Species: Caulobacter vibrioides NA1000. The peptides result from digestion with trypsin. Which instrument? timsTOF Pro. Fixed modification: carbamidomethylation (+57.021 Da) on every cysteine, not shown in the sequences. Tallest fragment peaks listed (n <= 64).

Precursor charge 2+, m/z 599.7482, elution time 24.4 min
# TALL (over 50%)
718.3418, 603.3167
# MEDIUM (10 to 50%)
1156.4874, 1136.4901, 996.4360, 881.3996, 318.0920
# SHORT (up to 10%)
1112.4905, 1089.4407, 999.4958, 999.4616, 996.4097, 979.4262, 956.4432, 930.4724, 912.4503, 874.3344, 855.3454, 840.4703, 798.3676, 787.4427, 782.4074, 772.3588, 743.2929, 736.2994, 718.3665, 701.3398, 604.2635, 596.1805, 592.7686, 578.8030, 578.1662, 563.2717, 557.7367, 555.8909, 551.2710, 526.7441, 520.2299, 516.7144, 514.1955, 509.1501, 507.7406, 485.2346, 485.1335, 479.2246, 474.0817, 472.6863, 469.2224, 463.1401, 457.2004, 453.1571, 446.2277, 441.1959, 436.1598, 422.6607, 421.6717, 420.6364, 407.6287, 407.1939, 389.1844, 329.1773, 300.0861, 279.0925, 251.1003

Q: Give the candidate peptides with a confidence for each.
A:
- SDDYDPVEMK [0.99]

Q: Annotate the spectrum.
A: 318.0920 [b3+]; 389.1844 [y3-H2O+]; 407.1939 [y3+]; 441.1959 [internal DPVE]; 463.1401 [b4-H2O+]; 509.1501 [internal DDYD]; 578.1662 [b5-H2O+]; 596.1805 [b5+]; 603.3167 [y5+]; 718.3418 [y6+]; 881.3996 [y7+]; 996.4360 [y8+]

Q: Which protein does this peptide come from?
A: Protein tyrosine phosphatase CtpA (ctpA, A0A0H3C5L5), residues 192 to 201.